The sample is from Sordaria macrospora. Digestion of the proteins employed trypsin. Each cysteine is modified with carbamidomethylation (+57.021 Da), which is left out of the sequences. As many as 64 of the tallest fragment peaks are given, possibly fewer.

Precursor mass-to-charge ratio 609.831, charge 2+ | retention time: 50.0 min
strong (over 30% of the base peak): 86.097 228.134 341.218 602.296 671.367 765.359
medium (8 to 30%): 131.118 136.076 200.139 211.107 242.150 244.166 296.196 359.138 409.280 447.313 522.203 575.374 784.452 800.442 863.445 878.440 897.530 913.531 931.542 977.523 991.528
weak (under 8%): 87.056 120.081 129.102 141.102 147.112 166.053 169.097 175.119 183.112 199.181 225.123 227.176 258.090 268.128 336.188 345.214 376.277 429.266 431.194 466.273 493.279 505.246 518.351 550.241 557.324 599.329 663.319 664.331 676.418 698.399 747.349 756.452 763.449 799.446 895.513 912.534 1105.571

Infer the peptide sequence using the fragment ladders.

The precursor is at m/z 609.831, its charge is 2+, and its neutral mass is 1217.647 Da.

y ladder from the C-terminus, baseline water + proton = 19.018:
y1 147.112: +128.094 = K
y2 244.166: +97.054 = P
y3 345.214: +101.048 = T
y4 505.246: +160.032 = C(+57.02)
y5 602.296: +97.050 = P
y6 765.359: +163.063 = Y
y7 878.440: +113.081 = L/I
y8 991.528: +113.088 = L/I
y9 1105.571: +114.043 = N
What remains between the final y ion and the whole peptide (MH+)? 113.08 = L/I

From the N-terminus, the b series, with one proton (1.007) as its origin:
b2 228.134: +227.127 = a gap (could be A + R, or L/I + N, or Q + V, in either order)
b3 341.218: +113.084 = L/I

It matches INLIYPCTPK, which is 1217.648 Da by calculation. The steps do not tell L from I, so the letters chosen there are not shown by the ladders.

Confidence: near certain, 99%
Assignments:
m/z 86.097: L/I immonium
m/z 87.056: N immonium
m/z 129.102: y1-H2O
m/z 136.076: Y immonium
m/z 147.112: y1
m/z 199.181: LI-CO internal
m/z 200.139: a2
m/z 211.107: b2-NH3
m/z 227.176: LI internal
m/z 228.134: b2
m/z 244.166: y2
m/z 258.090: PC internal
m/z 341.218: b3
m/z 345.214: y3
m/z 359.138: PCT internal
m/z 505.246: y4
m/z 522.203: YPCT internal
m/z 602.296: y5
m/z 747.349: y6-H2O
m/z 765.359: y6
m/z 878.440: y7
m/z 991.528: y8
m/z 1105.571: y9